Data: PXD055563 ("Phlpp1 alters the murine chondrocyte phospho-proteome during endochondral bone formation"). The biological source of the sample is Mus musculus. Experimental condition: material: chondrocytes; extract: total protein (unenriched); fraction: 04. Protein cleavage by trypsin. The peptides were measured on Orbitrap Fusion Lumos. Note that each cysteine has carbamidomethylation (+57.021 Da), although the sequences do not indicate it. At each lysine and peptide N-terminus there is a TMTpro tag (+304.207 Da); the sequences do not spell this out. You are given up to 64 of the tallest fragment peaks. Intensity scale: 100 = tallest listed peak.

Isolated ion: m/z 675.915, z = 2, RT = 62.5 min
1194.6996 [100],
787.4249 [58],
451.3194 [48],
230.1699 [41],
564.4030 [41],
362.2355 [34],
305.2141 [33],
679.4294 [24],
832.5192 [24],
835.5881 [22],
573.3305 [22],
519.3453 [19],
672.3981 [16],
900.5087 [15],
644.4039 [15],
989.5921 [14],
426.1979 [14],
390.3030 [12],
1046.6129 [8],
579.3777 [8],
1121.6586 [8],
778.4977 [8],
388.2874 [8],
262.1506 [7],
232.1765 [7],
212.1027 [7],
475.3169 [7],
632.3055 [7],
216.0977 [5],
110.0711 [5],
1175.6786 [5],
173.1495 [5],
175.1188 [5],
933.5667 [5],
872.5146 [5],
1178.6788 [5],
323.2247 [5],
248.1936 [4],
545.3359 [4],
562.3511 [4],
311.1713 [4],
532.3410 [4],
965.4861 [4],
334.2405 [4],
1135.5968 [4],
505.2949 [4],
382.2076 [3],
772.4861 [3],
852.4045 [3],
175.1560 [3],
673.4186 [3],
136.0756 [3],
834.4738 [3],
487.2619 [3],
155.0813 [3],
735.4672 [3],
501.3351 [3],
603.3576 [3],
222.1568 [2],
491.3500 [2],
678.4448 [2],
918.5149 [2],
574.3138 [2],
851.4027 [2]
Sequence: GPNVDIK
Match probability: 99%
Matched intensity: 47% | Backbone bonds with an ion: 5 of 6 | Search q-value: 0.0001 | Source protein: AHNAK nucleoprotein (Ahnak, E9Q616) | Residues: 1104-1110 | Measured neutral mass: 1349.815 Da | Residues whose order the peaks leave open: P2-N3
Identified fragments: y1 at 451.3194, y2 at 564.4030, y3 at 679.4294, y4 at 778.4977, y6 at 989.5921, b1 at 362.2355, b3 at 573.3305, b4 at 672.3981, b5 at 787.4249, b6 at 900.5087, a1 at 334.2405, a3 at 545.3359, a4 at 644.4039, a6 at 872.5146, int PNV at 311.1713, int PNVD at 426.1979, whole tag at 305.2141